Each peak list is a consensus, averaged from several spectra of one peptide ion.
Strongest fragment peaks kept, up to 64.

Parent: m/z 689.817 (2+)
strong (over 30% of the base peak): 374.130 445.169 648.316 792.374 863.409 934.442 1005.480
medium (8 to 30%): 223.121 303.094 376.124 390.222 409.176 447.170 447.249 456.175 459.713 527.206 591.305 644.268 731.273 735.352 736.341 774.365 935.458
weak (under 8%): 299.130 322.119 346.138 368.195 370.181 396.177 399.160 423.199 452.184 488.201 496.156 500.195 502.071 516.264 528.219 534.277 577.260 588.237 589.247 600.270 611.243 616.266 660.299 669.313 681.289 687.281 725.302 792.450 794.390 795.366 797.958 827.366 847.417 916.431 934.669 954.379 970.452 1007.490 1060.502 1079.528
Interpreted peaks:
303.094,b2+
346.138,a3+
374.130,b3+
390.222,y4+
423.199,y11-H2O++
445.169,b4+
447.249,y5+
516.264,y6-H2O+
534.277,y6+
591.305,y7+
616.266,a7+
644.268,b7+
648.316,y8+
681.289,p-NH3++
731.273,b8+
735.352,y9+
774.365,y10-H2O+
792.374,y10+
863.409,y11+
916.431,y12-H2O+
934.442,y12+
935.458,y12+ iso1
1005.480,y13+
Top hit: [+42.0106]-MEAAAAGSGGSGAATK
Confidence in the match: very strong, 99%
Mods: acetylation on the N-terminus | Formula: C54H91N17O23S | Bond coverage: 11 of 15

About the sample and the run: Taxon: Zea mays. Peptides were fragmented with CID.